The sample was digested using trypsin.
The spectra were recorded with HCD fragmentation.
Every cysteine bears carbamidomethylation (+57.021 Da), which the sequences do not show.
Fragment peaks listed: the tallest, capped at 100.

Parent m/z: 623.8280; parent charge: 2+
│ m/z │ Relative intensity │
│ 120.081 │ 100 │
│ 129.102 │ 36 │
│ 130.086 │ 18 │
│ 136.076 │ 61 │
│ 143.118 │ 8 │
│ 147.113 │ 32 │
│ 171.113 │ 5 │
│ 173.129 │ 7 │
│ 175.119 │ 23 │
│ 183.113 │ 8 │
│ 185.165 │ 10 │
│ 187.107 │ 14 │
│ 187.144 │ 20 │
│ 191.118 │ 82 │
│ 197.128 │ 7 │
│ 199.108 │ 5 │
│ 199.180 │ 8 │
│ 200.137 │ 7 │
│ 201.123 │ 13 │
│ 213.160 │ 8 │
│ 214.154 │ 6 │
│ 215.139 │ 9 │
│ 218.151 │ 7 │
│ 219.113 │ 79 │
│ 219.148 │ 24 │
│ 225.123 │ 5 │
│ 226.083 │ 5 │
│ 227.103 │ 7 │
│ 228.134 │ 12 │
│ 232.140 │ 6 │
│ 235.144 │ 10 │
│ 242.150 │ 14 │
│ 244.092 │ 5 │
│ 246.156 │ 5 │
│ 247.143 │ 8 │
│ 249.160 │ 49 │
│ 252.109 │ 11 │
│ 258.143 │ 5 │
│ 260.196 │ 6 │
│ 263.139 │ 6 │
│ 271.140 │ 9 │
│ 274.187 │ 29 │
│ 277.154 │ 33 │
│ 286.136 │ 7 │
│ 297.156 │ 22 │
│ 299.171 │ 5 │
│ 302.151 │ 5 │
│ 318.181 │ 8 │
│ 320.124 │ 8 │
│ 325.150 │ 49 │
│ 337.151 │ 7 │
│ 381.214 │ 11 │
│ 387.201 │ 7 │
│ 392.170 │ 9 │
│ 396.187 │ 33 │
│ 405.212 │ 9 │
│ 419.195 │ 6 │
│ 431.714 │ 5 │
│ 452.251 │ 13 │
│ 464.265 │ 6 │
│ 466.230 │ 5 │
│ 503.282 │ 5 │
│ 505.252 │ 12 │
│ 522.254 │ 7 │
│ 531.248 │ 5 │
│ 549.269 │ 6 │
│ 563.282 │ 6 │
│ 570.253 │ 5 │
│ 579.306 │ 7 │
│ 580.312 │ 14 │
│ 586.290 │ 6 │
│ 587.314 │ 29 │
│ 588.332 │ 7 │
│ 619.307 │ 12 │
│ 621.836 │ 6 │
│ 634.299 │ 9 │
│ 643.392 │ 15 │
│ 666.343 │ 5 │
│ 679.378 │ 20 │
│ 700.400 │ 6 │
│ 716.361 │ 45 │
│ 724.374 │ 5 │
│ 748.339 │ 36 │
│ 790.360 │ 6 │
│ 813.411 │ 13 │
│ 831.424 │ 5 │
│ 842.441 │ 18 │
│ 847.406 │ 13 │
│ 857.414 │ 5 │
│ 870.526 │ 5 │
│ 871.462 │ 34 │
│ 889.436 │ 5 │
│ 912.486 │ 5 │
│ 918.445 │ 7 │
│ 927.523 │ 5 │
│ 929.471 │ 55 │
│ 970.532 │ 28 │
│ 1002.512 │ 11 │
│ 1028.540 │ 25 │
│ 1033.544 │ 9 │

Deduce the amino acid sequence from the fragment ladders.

The neutral mass is 1245.641 Da for the 2+ precursor at m/z 623.8280.

y ions, from the C-terminus, starting at water plus a proton (19.018):
y1 147.113: +128.095 = K
y2 218.151: +71.038 = A
y3 381.214: +163.063 = Y
y4 452.251: +71.037 = A
y5 580.312: +128.061 = Q
y6 679.378: +99.066 = V
y7 842.441: +163.063 = Y
y8 929.471: +87.030 = S
y9 1028.540: +99.069 = V
MH+ - last y ion: 218.11 = a gap that could be A + F

b ladder, starting at 1.007 for a proton, read from the N-terminus:
b2 219.113: +218.106 = a gap that could be A + F
b3 318.181: +99.068 = V
b4 405.212: +87.031 = S

That gives [218.106]VSYVQAYAK; these steps do not settle the rest.

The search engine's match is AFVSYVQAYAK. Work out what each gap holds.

The gap of 218.106 is AF, calculated 218.106.
The whole peptide comes to 1245.639 Da, against 1245.641 measured.

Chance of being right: 0.99
Interpreted peaks: y1 147.11; y2 218.15; y3 381.21; y4 452.25; y5 580.31; y6 679.38; y7 842.44; y8 929.47; y9 1028.54; b2 219.11; b3 318.18; b4 405.21; y1-H2O 129.10; y1-NH3 130.09; y2-NH3 201.12; y5-NH3 563.28; y10-H2O^2+ 579.31; b4-H2O 387.20; a2 191.12; VQA internal 299.17; immonium F 120.08; immonium Y 136.08
Likely interfering peptide: IYVGNLPTDVR (2+), giving y1 175.12; y2 274.19; b2 277.15; y5 587.31; y6 700.40; y8 871.46; y9 970.53